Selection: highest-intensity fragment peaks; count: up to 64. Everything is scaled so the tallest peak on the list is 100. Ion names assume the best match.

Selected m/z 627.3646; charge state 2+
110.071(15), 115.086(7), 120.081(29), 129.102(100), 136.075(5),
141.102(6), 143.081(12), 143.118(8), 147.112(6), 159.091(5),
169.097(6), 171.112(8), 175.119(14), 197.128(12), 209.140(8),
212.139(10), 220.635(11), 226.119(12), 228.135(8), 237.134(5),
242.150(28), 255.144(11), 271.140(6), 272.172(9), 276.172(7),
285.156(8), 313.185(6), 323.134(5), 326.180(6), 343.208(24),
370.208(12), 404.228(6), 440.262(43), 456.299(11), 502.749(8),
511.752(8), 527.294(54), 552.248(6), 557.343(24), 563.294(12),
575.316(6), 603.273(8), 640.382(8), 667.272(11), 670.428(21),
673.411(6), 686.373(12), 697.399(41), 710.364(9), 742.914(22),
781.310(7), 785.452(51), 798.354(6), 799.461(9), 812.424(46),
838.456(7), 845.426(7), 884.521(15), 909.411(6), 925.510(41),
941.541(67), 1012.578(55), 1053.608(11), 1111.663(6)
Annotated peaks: y1 +R 175.12 | y3 +PA 343.21 | y4 +L 456.30 | y5 +T 557.34 | y6 +L 670.43 | y7 +D 785.45 | y8 +V 884.52 | y9 +G 941.54 | y10 +A 1012.58 | b2 +AA 143.08 | b3 +V 242.15 | b4 +A 313.19 | b5 +G 370.21 | y3-17 326.18 | a2 115.09 | int(VAG) 228.14
Best hit: AAVAGVDLTLPAR (confidence 0.98)
Modified residues: none | Elemental formula: C55H96N16O17 | Monoisotopic mass: 1252.7139 Da | Mass error: +0.6 ppm | Matched intensity: 34% | Cleavages seen: 10 of 12 | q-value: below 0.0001 | From protein: Phenylalanine--tRNA ligase alpha subunit (pheS, B2UP39) | Protein positions: 86-98
Looks chimeric with: KM(+15.99)FEDNKLLGNFKLDGISPAPR, charge 4, m/z 627.33; its peaks: y2 272.17 | y4 440.26 | y5 527.29 | b4 552.25 | y6 640.38 | b5 667.27 | y7 697.40 | y8 812.42 | b7 909.41 | y9 925.51 | y10 1053.61

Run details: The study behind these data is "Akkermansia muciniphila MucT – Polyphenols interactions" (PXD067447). Sample source (organism): Akkermansia muciniphila ATCC BAA-835. Recorded for this sample: strain: MucT (ATCC BAA-835); material: cells; medium: basal medium; treatment: vehicle control; time: 21 h. Enzyme used for proteolysis: trypsin. The mass spectrometer used was Orbitrap Exploris 480, with HCD as the fragmentation method.